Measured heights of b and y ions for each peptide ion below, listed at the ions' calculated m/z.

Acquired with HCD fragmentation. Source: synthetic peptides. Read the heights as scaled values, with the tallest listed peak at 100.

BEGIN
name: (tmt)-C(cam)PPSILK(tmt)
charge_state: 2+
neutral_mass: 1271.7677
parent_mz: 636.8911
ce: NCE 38
# Peak m/z | Height (%) | ion
897.507 | 4 | b6
883.581 | 83 | y6
786.529 | 26 | y5
784.422 | 7 | b5
689.476 | 15 | y4
671.338 | 6 | b4
602.444 | 11 | y3
489.360 | 24 | y2
487.254 | 4 | b2
442.294 | 45 | y6 2+
393.768 | 10 | y5 2+
390.201 | 100 | b1
376.276 | 39 | y1
END

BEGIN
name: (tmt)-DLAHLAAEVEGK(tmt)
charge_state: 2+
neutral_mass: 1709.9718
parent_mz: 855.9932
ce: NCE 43
# Peak m/z | Height (%) | ion
1182.668 | 7 | y9
1149.646 | 4 | b9
1050.578 | 14 | b8
1045.609 | 15 | y8
932.525 | 31 | y7
921.536 | 11 | b7
861.488 | 21 | y6
850.498 | 22 | b6
790.451 | 13 | y5
779.461 | 32 | b5
666.377 | 75 | b4
661.408 | 21 | y4
562.340 | 27 | y3
529.318 | 100 | b3
458.281 | 66 | b2
433.297 | 48 | y2
376.276 | 16 | y1
345.197 | 85 | b1
END

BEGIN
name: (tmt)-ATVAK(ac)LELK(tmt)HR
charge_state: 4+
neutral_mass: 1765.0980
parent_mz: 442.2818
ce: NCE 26
# Peak m/z | Height (%) | ion
742.466 | 8 | b5
633.398 | 37 | y8 2+
597.880 | 44 | y7 2+
572.361 | 10 | b4
512.827 | 100 | y6 2+
501.323 | 27 | b3
456.285 | 46 | y5 2+
428.279 | 1 | b6 2+
422.601 | 13 | y8 3+
402.255 | 24 | b2
398.922 | 11 | y7 3+
391.764 | 14 | y4 2+
371.737 | 7 | b5 2+
342.220 | 4 | y6 3+
335.222 | 2 | y3 2+
312.178 | 1 | y2
301.207 | 2 | b1
175.119 | 4 | y1
END

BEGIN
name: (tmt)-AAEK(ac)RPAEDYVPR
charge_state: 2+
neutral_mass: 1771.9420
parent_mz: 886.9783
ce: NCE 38
# Peak m/z | Height (%) | ion
1598.838 | 3 | b12
1501.785 | 7 | b11
1402.716 | 6 | b10
1272.670 | 3 | y10
1239.653 | 55 | b9
1124.626 | 8 | b8
946.463 | 25 | y8
827.494 | 11 | b5
799.922 | 5 | b12 2+
751.396 | 22 | b11 2+
736.878 | 3 | y12 2+
701.862 | 24 | b10 2+
701.360 | 2 | y11 2+
671.393 | 6 | b4
649.330 | 13 | y5
636.838 | 34 | y10 2+
620.330 | 43 | b9 2+
562.817 | 3 | b8 2+
534.303 | 100 | y4
501.287 | 12 | b3
498.295 | 2 | b7 2+
372.244 | 7 | b2
371.240 | 3 | y3
301.207 | 9 | b1
272.172 | 28 | y2
175.119 | 17 | y1
END

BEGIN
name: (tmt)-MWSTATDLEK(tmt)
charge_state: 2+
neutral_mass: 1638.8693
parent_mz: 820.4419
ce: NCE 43
# Peak m/z | Height (%) | ion
1279.673 | 4 | y9
1264.608 | 5 | b9
1135.566 | 4 | b8
1093.594 | 7 | y8
1022.481 | 29 | b7
1006.562 | 3 | y7
907.455 | 5 | b6
905.514 | 8 | y6
834.477 | 13 | y5
806.407 | 10 | b5
735.370 | 20 | b4
733.429 | 12 | y4
634.322 | 30 | b3
618.402 | 47 | y3
547.290 | 35 | b2
505.318 | 21 | y2
376.276 | 58 | y1
361.211 | 100 | b1
END

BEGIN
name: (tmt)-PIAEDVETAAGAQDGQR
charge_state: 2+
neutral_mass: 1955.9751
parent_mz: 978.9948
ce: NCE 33
# Peak m/z | Height (%) | ion
1782.871 | 6 | b16
1630.767 | 4 | y16
1597.791 | 5 | b14
1517.683 | 14 | y15
1482.764 | 2 | b13
1446.646 | 8 | y14
1354.705 | 3 | b12
1317.603 | 12 | y13
1283.668 | 5 | b11
1226.647 | 7 | b10
1202.576 | 35 | y12
1155.609 | 8 | b9
1103.508 | 9 | y11
1084.572 | 10 | b8
983.525 | 18 | b7
974.465 | 17 | y10
873.417 | 8 | y9
854.482 | 14 | b6
802.380 | 7 | y8
755.414 | 53 | b5
731.343 | 7 | y7
674.322 | 3 | y6
640.387 | 15 | b4
603.284 | 3 | y5
511.344 | 20 | b3
475.226 | 6 | y4
440.307 | 30 | b2
360.199 | 100 | y3
327.223 | 3 | b1
303.178 | 2 | y2
175.119 | 26 | y1
END

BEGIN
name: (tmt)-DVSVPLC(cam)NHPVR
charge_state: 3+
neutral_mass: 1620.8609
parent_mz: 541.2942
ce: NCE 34
# Peak m/z | Height (%) | ion
1114.576 | 4 | b8
1000.534 | 2 | b7
992.509 | 23 | y8
895.457 | 14 | y7
840.503 | 10 | b6
782.373 | 37 | y6
727.419 | 2 | b5
724.382 | 1 | b11 2+
630.366 | 100 | b4
626.321 | 4 | b9 2+
622.342 | 22 | y5
546.293 | 1 | y9 2+
531.298 | 86 | b3
508.299 | 17 | y4
496.758 | 42 | y8 2+
448.232 | 5 | y7 2+
444.266 | 15 | b2
391.690 | 9 | y6 2+
371.240 | 52 | y3
345.197 | 7 | b1
311.675 | 2 | y5 2+
274.187 | 2 | y2
254.653 | 6 | y4 2+
175.119 | 14 | y1
END

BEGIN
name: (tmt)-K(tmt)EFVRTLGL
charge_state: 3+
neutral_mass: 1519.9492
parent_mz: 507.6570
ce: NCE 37
# Peak m/z | Height (%) | ion
934.536 | 23 | y8
863.539 | 5 | b3
805.493 | 36 | y7
695.435 | 9 | b8 2+
658.425 | 64 | y6
610.382 | 5 | b6 2+
559.858 | 9 | b5 2+
559.356 | 16 | y5
481.807 | 80 | b4 2+
432.273 | 91 | b3 2+
403.255 | 5 | y4
358.739 | 86 | b2 2+
302.207 | 9 | y3
294.218 | 39 | b1 2+
189.123 | 100 | y2
132.102 | 66 | y1
END

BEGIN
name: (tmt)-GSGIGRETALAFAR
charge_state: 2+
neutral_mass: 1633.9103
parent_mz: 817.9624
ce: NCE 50
# Peak m/z | Height (%) | ion
1058.579 | 3 | b9
987.542 | 5 | b8
878.473 | 5 | y8
749.430 | 6 | y7
648.383 | 6 | y6
601.351 | 23 | b5
586.335 | 5 | b10 2+
577.346 | 4 | y5
544.329 | 54 | b4
529.793 | 7 | b9 2+
494.275 | 8 | b8 2+
464.262 | 9 | y4
431.245 | 68 | b3
393.224 | 8 | y3
374.224 | 30 | b2
287.192 | 21 | b1
246.156 | 14 | y2
175.119 | 100 | y1
END

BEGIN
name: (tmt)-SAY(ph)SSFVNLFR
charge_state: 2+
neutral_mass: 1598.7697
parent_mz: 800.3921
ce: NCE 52
# Peak m/z | Height (%) | ion
1051.470 | 1 | b7
969.515 | 1 | y8
952.401 | 2 | b6
882.483 | 1 | y7
805.333 | 15 | b5
795.451 | 2 | y6
718.301 | 13 | b4
648.383 | 3 | y5
631.269 | 26 | b3
549.314 | 7 | y4
435.271 | 9 | y3
388.239 | 68 | b2
322.187 | 20 | y2
317.202 | 67 | b1
175.119 | 100 | y1
END

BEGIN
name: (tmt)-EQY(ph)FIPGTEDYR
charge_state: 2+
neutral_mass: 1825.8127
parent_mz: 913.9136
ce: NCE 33
# Peak m/z | Height (%) | ion
1652.708 | 3 | b11
1489.645 | 12 | b10
1374.618 | 2 | b9
1340.556 | 3 | y10
1144.528 | 2 | b7
1097.526 | 4 | y9
990.453 | 44 | b5
950.458 | 4 | y8
877.369 | 25 | b4
837.374 | 40 | y7
740.321 | 3 | y6
730.301 | 8 | b3
683.299 | 1 | y5
582.252 | 2 | y4
487.271 | 9 | b2
453.209 | 6 | y3
359.213 | 17 | b1
338.182 | 100 | y2
175.119 | 14 | y1
END

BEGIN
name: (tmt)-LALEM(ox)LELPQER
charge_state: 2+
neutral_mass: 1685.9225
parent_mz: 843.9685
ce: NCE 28
# Peak m/z | Height (%) | ion
1512.818 | 17 | b11
1344.683 | 38 | y11
1273.646 | 16 | y10
1160.562 | 22 | y9
1158.664 | 60 | b8
1045.580 | 58 | b7
1031.519 | 18 | y8
916.538 | 13 | b6
884.484 | 23 | y7
803.453 | 28 | b5
771.400 | 18 | y6
656.418 | 47 | b4
642.357 | 100 | y5
529.273 | 65 | y4
527.375 | 44 | b3
414.291 | 43 | b2
343.254 | 83 | b1
175.119 | 40 | y1
END

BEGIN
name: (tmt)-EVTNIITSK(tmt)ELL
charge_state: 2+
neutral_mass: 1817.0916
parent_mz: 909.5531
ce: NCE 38
# Peak m/z | Height (%) | ion
1459.893 | 6 | y11
1360.825 | 12 | y10
1259.777 | 8 | y9
1145.734 | 6 | y8
1087.620 | 4 | b8
1032.650 | 26 | y7
1000.588 | 11 | b7
919.566 | 37 | y6
899.540 | 31 | b6
844.006 | 21 | b11 2+
818.518 | 22 | y5
787.464 | 68 | b10 2+
786.456 | 49 | b5
731.486 | 13 | y4
722.942 | 20 | b9 2+
673.372 | 58 | b4
559.329 | 27 | b3
458.281 | 49 | b2
359.213 | 100 | b1
END